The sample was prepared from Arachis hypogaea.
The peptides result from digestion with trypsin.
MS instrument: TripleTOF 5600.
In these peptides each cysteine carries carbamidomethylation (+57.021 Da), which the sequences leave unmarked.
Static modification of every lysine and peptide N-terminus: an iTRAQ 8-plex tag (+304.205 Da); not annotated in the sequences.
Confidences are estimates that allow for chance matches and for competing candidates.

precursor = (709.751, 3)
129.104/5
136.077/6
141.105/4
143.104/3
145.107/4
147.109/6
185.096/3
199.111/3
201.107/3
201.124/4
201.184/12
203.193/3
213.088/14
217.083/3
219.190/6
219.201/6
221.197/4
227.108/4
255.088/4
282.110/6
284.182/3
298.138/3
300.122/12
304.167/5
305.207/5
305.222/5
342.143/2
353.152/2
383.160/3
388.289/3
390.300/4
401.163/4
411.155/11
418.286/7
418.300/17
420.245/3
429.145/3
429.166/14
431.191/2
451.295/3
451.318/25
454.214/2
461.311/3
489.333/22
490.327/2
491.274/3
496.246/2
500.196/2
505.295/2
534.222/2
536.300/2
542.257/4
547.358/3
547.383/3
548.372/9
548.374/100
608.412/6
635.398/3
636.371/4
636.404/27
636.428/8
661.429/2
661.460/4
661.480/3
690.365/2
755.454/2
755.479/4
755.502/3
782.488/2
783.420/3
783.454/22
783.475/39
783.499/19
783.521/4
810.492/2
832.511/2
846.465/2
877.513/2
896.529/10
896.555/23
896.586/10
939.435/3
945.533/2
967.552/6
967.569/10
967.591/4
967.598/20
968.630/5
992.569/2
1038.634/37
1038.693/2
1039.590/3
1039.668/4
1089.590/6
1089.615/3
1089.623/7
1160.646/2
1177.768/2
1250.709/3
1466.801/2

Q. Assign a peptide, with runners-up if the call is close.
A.
- IAFFIAAPDSEIPK [99%]

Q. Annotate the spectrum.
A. 390.30 [a1] | 418.30 [b1] | 429.17 [PDSE internal] | 451.32 [y1] | 489.33 [b2] | 536.30 [y7-18(2+)] | 548.37 [y2] | 608.41 [a3] | 636.40 [b3] | 661.46 [y3] | 755.48 [a4] | 783.48 [b4] | 846.47 [y13-18(2+)] | 896.56 [b5] | 967.59 [b6] | 992.57 [y6] | 1038.63 [b7] | 1089.62 [y7] | 1160.65 [y8] | 1250.71 [b9] | 1466.80 [b11]